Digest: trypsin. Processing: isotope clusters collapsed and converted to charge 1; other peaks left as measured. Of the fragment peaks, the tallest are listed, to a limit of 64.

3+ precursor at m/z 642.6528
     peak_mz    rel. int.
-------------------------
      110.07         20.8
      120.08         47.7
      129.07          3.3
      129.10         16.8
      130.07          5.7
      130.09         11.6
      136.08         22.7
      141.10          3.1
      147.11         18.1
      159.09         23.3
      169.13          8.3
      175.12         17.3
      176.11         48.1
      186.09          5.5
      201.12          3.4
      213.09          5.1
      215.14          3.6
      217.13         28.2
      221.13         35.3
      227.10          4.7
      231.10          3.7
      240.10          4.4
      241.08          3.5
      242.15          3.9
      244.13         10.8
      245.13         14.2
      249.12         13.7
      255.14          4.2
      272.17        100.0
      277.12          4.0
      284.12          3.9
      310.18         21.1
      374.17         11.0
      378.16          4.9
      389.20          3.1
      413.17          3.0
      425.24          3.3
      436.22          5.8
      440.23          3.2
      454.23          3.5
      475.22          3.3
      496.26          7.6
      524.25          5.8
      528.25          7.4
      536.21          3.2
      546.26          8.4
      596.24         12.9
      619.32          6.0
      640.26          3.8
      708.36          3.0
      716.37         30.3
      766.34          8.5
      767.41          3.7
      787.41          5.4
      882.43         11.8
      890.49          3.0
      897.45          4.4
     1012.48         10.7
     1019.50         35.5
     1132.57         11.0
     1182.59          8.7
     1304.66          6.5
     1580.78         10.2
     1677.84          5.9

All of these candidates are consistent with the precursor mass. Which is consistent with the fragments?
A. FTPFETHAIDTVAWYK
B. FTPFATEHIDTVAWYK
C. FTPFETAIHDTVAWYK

Answer C: FTPFETAIHDTVAWYK. The number of matched b and y ions is 9 for A, 9 for B and 11 for C.

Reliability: 0.99
Fragment ions: 110.07 (H immonium); 120.08 (F immonium); 129.10 (y(1)-H2O); 130.09 (y(1)-NH3); 136.08 (Y immonium); 147.11 (y(1)); 159.09 (W immonium); 221.13 (a(2)); 249.12 (b(2)); 310.18 (y(2)); 374.17 (int. PFE); 475.22 (int. TPFE); 496.26 (y(3)); 546.26 (int. PFETA); 708.36 (y(12)-H2O^2+); 767.41 (y(6)); 882.43 (y(7)); 1019.50 (y(8)); 1132.57 (y(9)); 1304.66 (y(11)); 1580.78 (y(13)); 1677.84 (y(14))